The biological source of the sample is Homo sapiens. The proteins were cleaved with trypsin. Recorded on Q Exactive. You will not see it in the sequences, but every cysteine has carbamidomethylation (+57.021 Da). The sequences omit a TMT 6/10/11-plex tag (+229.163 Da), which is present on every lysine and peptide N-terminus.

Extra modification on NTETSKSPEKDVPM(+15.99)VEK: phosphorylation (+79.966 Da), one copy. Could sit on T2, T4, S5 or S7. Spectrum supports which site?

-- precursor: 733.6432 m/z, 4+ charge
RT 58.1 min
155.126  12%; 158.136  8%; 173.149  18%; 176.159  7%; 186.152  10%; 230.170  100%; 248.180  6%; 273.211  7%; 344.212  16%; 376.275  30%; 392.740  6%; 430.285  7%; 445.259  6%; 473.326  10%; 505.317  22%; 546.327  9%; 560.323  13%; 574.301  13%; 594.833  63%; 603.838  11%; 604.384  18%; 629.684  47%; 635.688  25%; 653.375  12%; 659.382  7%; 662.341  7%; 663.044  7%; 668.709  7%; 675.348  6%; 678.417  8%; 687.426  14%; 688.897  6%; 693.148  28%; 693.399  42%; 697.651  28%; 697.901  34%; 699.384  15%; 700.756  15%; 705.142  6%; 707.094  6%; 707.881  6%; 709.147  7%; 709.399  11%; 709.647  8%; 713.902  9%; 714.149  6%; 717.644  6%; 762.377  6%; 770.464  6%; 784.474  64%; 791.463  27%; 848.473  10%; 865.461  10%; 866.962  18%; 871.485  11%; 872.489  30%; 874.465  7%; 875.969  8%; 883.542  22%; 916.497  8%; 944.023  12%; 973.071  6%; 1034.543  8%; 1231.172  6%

The modification is on S7: NTETSKS(+79.97)PEKDVPM(+15.99)VEK. The evidence from b6++ at 560.323 and b5 at 762.377 fits S7 and not S5. S7 fits b6++ at 560.323, b4 at 675.348 and b5 at 762.377; the alternative, T4, fails to. There is a fit between b6++ at 560.323, b3 at 574.301 and b4 at 675.348 and S7, and none between b6++ at 560.323, b3 at 574.301 and b4 at 675.348 and T2.

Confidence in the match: confident
Marked peaks: y1 at 376.275; y2 at 505.317; y3 at 604.384; y5 at 848.473; b1 at 344.212; b2 at 445.259; b3 at 574.301; b4 at 675.348; b5 at 762.377; b6++ at 560.323; b11+++ at 662.341; y4-CH4SO at 687.426; y5-CH4SO at 784.474; y6-CH4SO at 883.542; b7-H3PO4++ at 594.833; b9-H3PO4++ at 707.881; b11-H3PO4++ at 944.023; precursor-H3PO4++++ at 709.147; precursor-CH4SO++++ at 717.644; internal PEKD at 699.384; whole tag at 230.170; precursor-H3PO4++++ isotope at 709.399; precursor-H3PO4++++ 2nd isotope at 709.647